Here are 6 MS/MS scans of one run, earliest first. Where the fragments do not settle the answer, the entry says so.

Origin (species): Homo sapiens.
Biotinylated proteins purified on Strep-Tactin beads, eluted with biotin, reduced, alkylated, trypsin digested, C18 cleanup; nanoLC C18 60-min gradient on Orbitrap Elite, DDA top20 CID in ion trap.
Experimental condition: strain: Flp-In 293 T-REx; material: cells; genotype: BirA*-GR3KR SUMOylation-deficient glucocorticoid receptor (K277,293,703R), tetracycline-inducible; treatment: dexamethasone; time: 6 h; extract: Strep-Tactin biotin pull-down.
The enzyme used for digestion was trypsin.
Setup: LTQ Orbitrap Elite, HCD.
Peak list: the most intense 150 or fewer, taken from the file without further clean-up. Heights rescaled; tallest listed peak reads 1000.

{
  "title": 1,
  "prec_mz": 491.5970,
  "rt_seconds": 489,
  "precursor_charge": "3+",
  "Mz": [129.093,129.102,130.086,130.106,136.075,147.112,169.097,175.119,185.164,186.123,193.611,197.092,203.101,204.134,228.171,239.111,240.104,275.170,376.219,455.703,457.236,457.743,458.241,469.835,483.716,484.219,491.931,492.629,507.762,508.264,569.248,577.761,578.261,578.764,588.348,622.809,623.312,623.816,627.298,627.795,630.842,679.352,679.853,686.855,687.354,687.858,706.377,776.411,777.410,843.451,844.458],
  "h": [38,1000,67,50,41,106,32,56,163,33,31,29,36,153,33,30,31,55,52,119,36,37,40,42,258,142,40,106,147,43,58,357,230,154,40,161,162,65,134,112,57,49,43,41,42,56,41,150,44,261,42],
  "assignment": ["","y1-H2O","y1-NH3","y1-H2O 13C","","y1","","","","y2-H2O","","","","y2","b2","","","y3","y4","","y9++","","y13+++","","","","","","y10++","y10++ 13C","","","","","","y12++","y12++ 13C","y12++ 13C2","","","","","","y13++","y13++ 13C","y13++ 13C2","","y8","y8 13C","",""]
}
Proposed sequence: VKTETHAETVTAGK selected as M+1
Confidence: 99%
Close rivals: none
Monoisotopic mass: 1470.7678 Da; Matched intensity: 47%

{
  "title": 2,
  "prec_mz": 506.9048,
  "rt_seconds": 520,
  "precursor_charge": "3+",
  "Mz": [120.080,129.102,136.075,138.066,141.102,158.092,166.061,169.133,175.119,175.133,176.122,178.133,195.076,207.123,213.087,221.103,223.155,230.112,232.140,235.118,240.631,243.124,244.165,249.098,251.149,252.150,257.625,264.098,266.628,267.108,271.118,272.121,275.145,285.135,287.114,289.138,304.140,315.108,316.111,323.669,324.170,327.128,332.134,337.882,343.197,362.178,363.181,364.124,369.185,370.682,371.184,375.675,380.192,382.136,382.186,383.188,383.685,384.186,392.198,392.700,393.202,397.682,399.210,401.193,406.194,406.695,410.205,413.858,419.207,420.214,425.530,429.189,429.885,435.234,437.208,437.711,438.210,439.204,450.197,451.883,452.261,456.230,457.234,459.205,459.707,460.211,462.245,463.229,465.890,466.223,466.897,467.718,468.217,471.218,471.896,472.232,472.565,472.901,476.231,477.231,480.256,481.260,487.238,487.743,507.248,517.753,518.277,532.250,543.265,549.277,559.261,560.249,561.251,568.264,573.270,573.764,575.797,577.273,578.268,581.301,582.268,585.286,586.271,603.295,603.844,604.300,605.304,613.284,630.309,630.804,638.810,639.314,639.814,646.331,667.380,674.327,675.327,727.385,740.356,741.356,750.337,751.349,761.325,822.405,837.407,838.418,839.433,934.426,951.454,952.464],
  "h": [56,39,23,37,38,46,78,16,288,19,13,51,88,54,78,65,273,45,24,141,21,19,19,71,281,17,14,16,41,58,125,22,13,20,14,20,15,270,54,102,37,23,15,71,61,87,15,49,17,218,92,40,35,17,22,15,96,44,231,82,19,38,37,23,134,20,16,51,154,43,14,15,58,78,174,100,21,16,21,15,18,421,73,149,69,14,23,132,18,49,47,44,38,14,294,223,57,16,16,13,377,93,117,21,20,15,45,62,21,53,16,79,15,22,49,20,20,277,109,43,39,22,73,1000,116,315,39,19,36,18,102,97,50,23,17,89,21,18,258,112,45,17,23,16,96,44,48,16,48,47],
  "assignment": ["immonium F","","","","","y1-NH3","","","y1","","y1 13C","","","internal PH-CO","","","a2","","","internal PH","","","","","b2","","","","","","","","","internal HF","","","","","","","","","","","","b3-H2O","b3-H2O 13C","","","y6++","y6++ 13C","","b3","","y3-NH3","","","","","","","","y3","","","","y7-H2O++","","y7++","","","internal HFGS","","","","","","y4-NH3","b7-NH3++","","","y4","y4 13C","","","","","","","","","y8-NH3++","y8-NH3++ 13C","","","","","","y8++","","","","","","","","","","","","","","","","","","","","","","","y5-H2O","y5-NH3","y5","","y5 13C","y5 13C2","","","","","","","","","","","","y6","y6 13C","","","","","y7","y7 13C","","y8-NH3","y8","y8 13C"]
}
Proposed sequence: HLEM[Carbamidomethyl]NPHFGSHR
Confidence: 65%
Close rivals: HLE[Carbamidomethyl]MNPHFGSHR, probability 5%; none of these, probability 30%

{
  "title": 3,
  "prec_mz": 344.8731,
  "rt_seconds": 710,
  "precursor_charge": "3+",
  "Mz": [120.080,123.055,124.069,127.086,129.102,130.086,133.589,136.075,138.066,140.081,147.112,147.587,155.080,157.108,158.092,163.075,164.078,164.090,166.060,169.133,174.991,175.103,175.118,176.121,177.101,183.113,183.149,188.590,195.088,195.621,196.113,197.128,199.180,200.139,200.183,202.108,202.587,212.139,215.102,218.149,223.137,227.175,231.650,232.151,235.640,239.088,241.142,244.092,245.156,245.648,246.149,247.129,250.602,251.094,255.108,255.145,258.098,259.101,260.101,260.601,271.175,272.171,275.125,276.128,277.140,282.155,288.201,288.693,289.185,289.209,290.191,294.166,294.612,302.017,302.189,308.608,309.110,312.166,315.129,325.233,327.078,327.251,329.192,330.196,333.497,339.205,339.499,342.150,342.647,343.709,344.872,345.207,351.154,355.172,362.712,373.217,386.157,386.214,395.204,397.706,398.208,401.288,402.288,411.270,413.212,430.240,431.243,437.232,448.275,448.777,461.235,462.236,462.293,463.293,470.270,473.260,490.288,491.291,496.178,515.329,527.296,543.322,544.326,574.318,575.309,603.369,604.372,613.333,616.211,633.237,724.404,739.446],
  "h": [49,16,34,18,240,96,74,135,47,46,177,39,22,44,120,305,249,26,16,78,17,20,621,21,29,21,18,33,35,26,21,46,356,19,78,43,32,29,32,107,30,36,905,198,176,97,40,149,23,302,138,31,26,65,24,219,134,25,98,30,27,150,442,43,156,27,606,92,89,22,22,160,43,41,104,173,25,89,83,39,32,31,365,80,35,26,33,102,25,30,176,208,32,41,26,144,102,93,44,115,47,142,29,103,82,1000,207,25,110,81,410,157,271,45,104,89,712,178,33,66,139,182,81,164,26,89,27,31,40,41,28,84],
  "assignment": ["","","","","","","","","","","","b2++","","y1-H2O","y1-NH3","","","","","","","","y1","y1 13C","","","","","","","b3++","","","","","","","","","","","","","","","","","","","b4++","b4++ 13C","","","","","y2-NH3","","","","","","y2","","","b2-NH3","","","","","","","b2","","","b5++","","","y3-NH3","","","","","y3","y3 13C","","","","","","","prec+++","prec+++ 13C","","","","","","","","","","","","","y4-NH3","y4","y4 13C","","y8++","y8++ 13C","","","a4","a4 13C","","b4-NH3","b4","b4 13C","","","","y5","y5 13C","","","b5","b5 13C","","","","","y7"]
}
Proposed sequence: HRPVITGPR
Confidence: 99%
Close rivals: none
Monoisotopic mass: 1031.5988 Da; Matched intensity: 41%

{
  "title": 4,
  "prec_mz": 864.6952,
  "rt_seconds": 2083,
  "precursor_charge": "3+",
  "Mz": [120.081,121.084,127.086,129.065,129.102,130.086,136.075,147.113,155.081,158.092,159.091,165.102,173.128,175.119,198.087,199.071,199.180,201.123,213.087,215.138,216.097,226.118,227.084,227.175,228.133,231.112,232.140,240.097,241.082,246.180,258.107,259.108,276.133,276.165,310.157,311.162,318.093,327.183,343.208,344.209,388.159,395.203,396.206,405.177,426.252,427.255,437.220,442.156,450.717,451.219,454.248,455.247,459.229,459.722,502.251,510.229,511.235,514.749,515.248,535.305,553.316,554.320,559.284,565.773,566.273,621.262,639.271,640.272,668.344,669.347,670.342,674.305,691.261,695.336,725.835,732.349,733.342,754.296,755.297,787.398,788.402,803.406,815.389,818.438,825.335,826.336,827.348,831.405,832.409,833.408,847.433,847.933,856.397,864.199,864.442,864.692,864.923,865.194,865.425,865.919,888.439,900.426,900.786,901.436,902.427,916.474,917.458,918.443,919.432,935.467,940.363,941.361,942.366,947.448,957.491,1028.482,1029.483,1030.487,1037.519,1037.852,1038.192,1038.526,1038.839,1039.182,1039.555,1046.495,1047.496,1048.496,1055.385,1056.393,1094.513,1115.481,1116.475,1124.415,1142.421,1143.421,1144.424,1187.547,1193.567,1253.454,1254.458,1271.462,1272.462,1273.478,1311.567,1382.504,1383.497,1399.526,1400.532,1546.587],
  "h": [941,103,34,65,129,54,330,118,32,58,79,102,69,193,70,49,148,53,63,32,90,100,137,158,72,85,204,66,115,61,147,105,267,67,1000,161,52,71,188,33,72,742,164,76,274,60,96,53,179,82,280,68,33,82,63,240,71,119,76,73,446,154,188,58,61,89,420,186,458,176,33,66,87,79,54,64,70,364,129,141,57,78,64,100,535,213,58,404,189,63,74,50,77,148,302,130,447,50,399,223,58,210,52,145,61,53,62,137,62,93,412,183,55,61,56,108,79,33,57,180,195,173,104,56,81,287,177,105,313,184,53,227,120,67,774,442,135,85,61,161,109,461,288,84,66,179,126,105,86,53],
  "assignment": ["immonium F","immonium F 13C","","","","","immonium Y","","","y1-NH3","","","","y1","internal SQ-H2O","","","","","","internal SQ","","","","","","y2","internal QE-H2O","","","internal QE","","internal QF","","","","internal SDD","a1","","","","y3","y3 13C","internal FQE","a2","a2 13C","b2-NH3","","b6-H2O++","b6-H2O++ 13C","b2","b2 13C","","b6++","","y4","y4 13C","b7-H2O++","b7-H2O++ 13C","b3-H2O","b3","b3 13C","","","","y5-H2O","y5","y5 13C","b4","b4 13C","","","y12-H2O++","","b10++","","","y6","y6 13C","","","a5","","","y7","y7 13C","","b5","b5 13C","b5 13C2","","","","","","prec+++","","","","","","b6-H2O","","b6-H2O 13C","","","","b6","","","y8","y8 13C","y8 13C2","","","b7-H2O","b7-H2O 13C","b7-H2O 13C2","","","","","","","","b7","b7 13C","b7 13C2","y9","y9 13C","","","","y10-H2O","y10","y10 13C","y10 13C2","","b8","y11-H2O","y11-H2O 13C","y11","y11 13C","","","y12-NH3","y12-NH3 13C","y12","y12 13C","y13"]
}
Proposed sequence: K[Biotin]VVDYSQFQESDDADEDYGR
Confidence: 85%
Close rivals: none of these, probability 15%
Monoisotopic mass: 2591.0758 Da; Matched intensity: 64%

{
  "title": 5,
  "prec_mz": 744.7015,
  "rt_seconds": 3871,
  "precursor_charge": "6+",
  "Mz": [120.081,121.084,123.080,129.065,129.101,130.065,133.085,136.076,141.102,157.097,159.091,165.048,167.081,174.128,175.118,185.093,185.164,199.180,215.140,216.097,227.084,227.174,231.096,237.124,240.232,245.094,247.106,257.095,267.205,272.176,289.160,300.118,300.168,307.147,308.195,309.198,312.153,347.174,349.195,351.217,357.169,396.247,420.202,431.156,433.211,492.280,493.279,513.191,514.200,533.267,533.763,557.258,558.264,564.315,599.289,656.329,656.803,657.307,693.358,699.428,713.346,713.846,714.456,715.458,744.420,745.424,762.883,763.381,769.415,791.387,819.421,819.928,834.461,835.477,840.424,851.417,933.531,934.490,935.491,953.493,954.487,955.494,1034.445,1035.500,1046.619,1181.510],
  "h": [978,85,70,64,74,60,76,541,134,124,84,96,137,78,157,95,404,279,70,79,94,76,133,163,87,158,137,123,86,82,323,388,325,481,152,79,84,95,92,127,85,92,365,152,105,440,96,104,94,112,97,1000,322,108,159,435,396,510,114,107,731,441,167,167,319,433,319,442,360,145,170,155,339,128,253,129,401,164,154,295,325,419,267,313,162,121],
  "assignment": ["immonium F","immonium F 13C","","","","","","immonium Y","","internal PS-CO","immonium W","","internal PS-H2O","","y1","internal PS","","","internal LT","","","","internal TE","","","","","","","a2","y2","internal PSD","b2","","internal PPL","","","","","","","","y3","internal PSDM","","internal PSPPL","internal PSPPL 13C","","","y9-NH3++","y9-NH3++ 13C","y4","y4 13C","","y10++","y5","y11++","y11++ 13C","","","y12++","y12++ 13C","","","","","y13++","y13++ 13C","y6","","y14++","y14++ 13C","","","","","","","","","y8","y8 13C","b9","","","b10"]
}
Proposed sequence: LWESMSTQAFLPSPPLPSDMLTYTELVLDDQGQLVHMNR selected as M+3
Confidence: 90%
Close rivals: none
Monoisotopic mass: 4459.1538 Da; Matched intensity: 60%

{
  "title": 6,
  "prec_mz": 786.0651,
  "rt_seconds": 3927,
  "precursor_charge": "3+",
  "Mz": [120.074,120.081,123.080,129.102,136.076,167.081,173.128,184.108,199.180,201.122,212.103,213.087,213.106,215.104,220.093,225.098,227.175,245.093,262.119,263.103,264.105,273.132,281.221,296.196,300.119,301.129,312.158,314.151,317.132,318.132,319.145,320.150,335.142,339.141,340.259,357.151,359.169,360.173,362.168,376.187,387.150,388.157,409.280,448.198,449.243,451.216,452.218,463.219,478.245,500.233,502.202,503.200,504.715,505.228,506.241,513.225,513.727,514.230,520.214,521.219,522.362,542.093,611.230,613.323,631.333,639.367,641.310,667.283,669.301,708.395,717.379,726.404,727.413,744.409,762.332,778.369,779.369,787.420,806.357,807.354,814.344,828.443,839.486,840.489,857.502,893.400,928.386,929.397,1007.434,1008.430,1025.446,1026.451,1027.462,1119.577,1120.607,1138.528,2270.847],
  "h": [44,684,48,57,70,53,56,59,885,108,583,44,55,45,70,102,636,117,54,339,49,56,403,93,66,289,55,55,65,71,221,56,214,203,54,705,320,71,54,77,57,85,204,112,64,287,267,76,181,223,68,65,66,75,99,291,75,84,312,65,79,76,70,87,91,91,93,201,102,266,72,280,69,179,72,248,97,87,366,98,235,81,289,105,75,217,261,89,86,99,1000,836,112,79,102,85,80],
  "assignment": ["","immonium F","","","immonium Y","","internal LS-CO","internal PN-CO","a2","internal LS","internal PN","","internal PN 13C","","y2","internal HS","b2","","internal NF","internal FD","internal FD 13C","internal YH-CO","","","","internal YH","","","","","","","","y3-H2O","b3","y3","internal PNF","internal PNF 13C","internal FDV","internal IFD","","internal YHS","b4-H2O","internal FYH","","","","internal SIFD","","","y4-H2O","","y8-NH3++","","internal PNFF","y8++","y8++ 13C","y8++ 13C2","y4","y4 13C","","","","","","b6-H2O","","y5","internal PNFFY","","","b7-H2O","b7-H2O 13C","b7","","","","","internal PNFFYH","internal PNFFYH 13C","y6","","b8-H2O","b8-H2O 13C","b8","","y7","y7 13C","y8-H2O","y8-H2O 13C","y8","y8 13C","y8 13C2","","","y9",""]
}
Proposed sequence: LILSETSIFDVLPNFFYHSN
Confidence: 99%
Close rivals: none
Monoisotopic mass: 2355.1787 Da; Matched intensity: 71%